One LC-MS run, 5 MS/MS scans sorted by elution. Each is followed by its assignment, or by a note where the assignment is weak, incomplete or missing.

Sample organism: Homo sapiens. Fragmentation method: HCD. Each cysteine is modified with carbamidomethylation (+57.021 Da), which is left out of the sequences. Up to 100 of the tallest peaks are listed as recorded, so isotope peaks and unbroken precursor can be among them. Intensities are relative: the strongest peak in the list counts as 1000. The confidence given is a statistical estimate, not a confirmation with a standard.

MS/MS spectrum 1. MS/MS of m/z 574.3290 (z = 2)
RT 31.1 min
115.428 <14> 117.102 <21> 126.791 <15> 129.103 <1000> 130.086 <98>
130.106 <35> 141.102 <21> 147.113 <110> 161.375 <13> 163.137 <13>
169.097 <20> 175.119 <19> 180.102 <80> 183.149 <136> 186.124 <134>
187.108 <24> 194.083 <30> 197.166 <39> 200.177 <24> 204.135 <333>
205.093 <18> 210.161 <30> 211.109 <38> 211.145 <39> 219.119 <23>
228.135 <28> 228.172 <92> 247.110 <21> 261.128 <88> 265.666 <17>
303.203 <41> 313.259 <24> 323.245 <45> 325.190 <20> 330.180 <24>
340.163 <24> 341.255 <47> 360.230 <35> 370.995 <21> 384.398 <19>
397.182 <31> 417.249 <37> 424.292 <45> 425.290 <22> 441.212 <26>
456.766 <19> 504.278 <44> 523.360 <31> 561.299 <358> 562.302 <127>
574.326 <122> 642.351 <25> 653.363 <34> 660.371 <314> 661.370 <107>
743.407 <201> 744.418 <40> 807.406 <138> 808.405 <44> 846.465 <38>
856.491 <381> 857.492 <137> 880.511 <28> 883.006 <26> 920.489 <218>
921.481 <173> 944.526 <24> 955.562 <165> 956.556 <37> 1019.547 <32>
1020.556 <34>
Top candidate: KVIM[Oxidation]VGSGGVGK
Chance of being right: 99%
Formula: C49H90N14O15S
Fragment annotation: 129.103 (y1-H2O+); 130.086 (y1-NH3+); 130.106 (y1-H2O+ isotope); 147.113 (y1+); 186.124 (y2-H2O+); 187.108 (y2-NH3+); 200.177 (a2+); 204.135 (y2+); 210.161 (b2-H2O+); 211.145 (b2-NH3+); 219.119 (int(M[Oxidation]V-CO)); 228.172 (b2+); 247.110 (int(M[Oxidation]V)); 261.128 (int(IM[Oxidation])); 303.203 (y3+); 313.259 (a3+); 323.245 (b3-H2O+); 341.255 (b3+); 360.230 (y4+); 417.249 (y5+); 424.292 (b4-CH4SO+); 504.278 (y6+); 523.360 (b5-CH4SO+); 561.299 (y7+); 562.302 (y7+ isotope); 660.371 (y8+); 661.370 (y8+ isotope); 743.407 (y9-CH4SO+); 807.406 (y9+); 808.405 (y9+ isotope); 856.491 (y10-CH4SO+); 857.492 (y10-CH4SO+ isotope); 920.489 (y10+); 944.526 (b10+); 955.562 (y11-CH4SO+)

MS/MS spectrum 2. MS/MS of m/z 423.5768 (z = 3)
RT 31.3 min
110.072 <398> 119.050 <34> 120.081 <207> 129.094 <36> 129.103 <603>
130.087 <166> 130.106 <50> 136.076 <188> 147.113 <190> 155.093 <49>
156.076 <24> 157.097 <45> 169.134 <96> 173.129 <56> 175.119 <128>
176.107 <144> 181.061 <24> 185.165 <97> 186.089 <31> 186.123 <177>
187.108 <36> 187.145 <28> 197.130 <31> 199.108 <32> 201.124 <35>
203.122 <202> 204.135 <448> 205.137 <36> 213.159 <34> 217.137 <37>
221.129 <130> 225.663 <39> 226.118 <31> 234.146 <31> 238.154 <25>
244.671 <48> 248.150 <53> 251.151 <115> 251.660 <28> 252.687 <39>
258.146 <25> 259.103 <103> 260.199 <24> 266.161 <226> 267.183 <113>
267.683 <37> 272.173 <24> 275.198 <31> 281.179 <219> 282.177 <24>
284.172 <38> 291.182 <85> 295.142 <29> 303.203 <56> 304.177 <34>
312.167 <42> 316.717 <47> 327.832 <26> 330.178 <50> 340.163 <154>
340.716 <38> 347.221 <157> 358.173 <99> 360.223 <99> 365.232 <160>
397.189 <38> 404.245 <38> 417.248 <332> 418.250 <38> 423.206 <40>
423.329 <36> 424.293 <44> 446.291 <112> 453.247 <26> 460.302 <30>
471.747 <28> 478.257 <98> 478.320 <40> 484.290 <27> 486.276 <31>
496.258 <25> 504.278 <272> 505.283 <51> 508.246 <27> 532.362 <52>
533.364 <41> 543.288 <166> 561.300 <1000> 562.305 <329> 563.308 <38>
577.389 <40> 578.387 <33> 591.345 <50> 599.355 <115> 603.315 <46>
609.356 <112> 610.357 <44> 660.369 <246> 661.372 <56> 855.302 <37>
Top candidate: HKVIMVGSGGVGK
Chance of being right: 99%
Formula: C55H97N17O15S
Fragment annotation: 110.072 (H immonium); 129.103 (y1-H2O+); 130.087 (y1-NH3+); 130.106 (y1-H2O+ isotope); 147.113 (y1+); 157.097 (int(VG)); 185.165 (int(VI-CO)); 186.123 (y2-H2O+); 187.108 (y2-NH3+); 204.135 (y2+); 205.137 (y2+ isotope); 213.159 (int(VI)); 248.150 (b2-H2O+); 259.103 (int(GSGG)); 266.161 (b2+); 303.203 (y3+); 347.221 (b3-H2O+); 360.223 (y4+); 365.232 (b3+); 417.248 (y5+); 418.250 (y5+ isotope); 460.302 (b4-H2O+); 478.320 (b4+); 504.278 (y6+); 505.283 (y6+ isotope); 543.288 (y7-H2O+); 561.300 (y7+); 562.305 (y7+ isotope); 563.308 (y7+ 2nd isotope); 591.345 (b5-H2O+); 609.356 (b5+); 610.357 (b5+ isotope); 660.369 (y8+); 661.372 (y8+ isotope)

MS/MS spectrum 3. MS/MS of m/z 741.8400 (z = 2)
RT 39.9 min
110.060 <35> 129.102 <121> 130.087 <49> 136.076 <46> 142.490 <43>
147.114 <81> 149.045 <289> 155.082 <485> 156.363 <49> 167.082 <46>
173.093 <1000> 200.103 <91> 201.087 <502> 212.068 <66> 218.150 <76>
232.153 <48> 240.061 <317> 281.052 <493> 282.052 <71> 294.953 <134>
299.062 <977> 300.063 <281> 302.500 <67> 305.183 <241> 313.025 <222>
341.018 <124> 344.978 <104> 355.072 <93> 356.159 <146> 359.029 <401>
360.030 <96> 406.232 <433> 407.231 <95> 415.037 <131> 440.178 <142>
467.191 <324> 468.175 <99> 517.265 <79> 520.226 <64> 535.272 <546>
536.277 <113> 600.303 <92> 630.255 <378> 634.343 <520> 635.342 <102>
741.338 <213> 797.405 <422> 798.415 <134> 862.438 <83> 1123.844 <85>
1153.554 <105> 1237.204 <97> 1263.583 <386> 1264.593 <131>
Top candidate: [Carbamyl]-QWNVN[Deamidated]YVETSAK
Chance of being right: 30%
Other contenders: [Carbamyl]-Q[Deamidated]WNVNYVETSAK (confidence 30%); [Carbamyl]-QWN[Deamidated]VNYVETSAK (confidence 20%); [Carbamyl]-QWNVNYVETSAK with an M+1 precursor (confidence 5%)
Protein's organism: Homo sapiens
Fragment annotation, taking the likeliest candidate: 129.102 (y1-H2O+); 130.087 (y1-NH3+); 136.076 (Y immonium); 147.114 (y1+); 218.150 (y2+); 305.183 (y3+); 406.232 (y4+); 407.231 (y4+ isotope); 517.265 (y5-H2O+); 535.272 (y5+); 536.277 (y5+ isotope); 634.343 (y6+); 635.342 (y6+ isotope); 797.405 (y7+); 798.415 (y7+ isotope)

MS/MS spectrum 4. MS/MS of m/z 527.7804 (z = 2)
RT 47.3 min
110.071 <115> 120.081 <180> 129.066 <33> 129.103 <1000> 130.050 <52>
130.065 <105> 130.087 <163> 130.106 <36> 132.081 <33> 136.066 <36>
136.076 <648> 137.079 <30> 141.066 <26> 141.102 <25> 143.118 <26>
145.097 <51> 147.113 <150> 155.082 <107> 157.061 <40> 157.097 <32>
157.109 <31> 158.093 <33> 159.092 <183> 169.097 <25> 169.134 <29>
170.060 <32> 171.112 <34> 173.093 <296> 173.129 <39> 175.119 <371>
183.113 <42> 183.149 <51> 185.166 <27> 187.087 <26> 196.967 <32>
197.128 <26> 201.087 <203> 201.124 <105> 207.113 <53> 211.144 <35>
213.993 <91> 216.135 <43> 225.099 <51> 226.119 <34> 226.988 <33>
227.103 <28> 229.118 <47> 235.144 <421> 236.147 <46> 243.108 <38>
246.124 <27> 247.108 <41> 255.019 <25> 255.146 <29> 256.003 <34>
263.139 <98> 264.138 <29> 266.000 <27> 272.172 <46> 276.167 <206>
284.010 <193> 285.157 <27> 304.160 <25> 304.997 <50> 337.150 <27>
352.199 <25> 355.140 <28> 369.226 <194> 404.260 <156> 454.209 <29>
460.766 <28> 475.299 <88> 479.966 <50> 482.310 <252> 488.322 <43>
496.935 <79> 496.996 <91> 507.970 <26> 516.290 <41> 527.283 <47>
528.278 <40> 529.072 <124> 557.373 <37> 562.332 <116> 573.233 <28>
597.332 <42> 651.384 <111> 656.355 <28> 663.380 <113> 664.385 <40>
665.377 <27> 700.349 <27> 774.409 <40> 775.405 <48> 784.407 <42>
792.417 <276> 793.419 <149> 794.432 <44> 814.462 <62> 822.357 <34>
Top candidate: YVETSAKTR
Chance of being right: 99%
Formula: C45H75N13O16
Fragment annotation: 136.076 (Y immonium); 137.079 (Y immonium isotope); 157.109 (y1-H2O+); 158.093 (y1-NH3+); 175.119 (y1+); 235.144 (a2+); 236.147 (a2+ isotope); 263.139 (b2+); 276.167 (y2+); 404.260 (y3+); 475.299 (y4+); 562.332 (y5+); 663.380 (y6+); 664.385 (y6+ isotope); 774.409 (y7-H2O+); 792.417 (y7+); 793.419 (y7+ isotope)

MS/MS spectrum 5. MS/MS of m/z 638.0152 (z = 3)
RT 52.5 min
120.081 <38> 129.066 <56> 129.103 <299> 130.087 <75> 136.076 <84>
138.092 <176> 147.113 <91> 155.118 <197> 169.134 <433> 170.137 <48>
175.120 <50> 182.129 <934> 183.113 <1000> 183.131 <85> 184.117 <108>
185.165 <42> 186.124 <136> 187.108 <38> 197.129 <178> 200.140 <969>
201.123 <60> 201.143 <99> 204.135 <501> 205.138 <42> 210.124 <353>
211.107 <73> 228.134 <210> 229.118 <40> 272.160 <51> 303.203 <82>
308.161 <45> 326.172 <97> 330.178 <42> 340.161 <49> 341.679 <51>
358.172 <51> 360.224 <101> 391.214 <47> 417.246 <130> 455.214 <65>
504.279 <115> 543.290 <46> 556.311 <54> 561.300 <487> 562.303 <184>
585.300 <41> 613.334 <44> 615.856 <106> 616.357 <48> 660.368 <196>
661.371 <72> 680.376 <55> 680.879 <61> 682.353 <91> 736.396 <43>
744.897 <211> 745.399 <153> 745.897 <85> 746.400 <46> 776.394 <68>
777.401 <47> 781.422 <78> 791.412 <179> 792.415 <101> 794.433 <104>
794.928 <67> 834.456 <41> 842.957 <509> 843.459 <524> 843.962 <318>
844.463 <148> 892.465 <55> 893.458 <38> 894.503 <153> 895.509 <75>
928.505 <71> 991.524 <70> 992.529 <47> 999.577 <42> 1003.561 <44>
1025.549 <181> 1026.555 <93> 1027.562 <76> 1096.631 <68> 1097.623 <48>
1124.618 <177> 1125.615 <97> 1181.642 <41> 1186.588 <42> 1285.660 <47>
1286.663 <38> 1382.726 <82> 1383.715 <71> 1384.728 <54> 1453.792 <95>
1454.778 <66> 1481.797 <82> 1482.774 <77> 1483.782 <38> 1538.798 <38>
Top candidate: [Carbamyl]-Q[Deamidated]SSLALHKVIMVGSGGVGK
Chance of being right: 98%
Formula: C82H142N24O26S
Protein's organism: Homo sapiens
Fragment annotation: 129.103 (y1-H2O+); 130.087 (y1-NH3+); 147.113 (y1+); 186.124 (y2-H2O+); 187.108 (y2-NH3+); 204.135 (y2+); 205.138 (y2+ isotope); 303.203 (y3+); 360.224 (y4+); 417.246 (y5+); 504.279 (y6+); 543.290 (y7-H2O+); 561.300 (y7+); 562.303 (y7+ isotope); 660.368 (y8+); 661.371 (y8+ isotope); 791.412 (y9+); 792.415 (y9+ isotope); 991.524 (b9-NH3+); 992.529 (b9-NH3+ isotope); 1003.561 (y11+)